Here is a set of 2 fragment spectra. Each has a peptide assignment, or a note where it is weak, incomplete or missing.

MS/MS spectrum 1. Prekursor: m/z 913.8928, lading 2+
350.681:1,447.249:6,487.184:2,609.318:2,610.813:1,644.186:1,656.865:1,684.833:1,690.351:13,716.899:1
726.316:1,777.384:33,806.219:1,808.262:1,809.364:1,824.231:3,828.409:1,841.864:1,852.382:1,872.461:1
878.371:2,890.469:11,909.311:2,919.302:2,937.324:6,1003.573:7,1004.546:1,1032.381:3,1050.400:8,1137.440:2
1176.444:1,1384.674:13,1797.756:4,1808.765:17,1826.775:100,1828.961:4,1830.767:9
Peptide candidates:
* EATSVYHDM[+15.9949]SIDSPMK [55%]
* none of these [45%]
Annotated peaks: 690.351 [y6], 777.384 [y7], 1050.400 [b9], 1137.440 [b10]

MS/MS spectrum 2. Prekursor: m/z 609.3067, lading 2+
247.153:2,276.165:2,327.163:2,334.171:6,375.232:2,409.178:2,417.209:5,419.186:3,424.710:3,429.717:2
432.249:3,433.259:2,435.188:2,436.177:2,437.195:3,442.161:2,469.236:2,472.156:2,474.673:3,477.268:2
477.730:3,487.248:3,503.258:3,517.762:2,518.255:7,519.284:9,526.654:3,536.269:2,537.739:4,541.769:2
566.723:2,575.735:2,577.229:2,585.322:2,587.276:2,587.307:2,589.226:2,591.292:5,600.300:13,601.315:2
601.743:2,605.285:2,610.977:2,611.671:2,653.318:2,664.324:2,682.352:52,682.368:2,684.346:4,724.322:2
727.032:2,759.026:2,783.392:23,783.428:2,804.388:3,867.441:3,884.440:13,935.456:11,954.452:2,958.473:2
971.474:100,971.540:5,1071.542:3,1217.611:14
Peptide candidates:
* FVSTTYSGVTR [99%]
Chemical formula: C54H84N14O18 | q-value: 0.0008 | Protein match: Keratin, type II cytoskeletal 1 (KRT1, P04264) | Species: Homo sapiens | Residues whose order the peaks leave open: F1-V2, T10-R11
Annotated peaks: 276.165 [y2], 375.232 [y3], 432.249 [y4], 519.284 [y5], 682.352 [y6], 783.392 [y7], 884.440 [y8], 971.474 [y9], 334.171 [b3], 536.269 [b5], 954.452 [y9-NH3], 477.730 [y9-NH3++], 417.209 [b4-H2O], 518.255 [b5-H2O], 600.300 [parent-H2O++], 1217.611 [parent]

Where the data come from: The sample under study is from Homo sapiens. The digest was prepared with trypsin. Acquisition details: instrument timsTOF Pro, fragmentation CID.